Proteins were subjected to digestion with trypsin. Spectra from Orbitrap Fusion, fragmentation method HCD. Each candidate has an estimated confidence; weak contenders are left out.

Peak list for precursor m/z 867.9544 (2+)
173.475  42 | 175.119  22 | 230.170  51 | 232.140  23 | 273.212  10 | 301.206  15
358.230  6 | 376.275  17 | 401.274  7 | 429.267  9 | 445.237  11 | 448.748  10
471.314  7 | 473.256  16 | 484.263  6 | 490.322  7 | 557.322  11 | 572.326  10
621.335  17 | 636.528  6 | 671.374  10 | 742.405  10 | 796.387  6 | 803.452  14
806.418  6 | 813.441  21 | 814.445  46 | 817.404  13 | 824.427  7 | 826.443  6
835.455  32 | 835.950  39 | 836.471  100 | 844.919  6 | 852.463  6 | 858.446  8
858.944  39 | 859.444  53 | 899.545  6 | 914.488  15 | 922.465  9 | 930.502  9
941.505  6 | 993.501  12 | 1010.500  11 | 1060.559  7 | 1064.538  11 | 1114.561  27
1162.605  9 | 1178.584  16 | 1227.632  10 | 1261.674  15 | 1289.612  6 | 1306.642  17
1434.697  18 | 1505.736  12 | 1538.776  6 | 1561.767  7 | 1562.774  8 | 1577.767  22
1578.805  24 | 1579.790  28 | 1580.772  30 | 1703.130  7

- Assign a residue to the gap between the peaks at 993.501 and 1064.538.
  That is a gap of 71.037, so it matches alanine (A) (residue mass 71.037).

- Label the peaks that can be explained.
  175.119 y1 | 232.140 y2 | 621.335 y5 | 922.465 y8 | 993.501 y9 | 1064.538 y10 | 1178.584 y11 | 1306.642 y12 | 1434.697 y13 | 301.206 b1 | 429.267 b2 | 557.322 b3 | 671.374 b4 | 742.405 b5 | 813.441 b6 | 914.488 b7 | 1114.561 b9 | 1289.612 y12-NH3 | 273.212 a1 | 401.274 a2 | 858.944 precursor-H2O++ | 859.444 precursor-NH3++ | 230.170 cleaved tag

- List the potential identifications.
  [TMT6plex]-AQQNAATAEIFEGR, probability 0.99

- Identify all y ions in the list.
  y1, y2, y5, y8, y9, y10, y11, y12 and y13.

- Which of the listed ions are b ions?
  b1, b2, b3, b4, b5, b6, b7 and b9.

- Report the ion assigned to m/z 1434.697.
  It is y13 at m/z 1434.697: the last 13 residues (QQNAATAEIFEGR), charge 1+.

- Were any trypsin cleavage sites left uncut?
  The peptide contains none.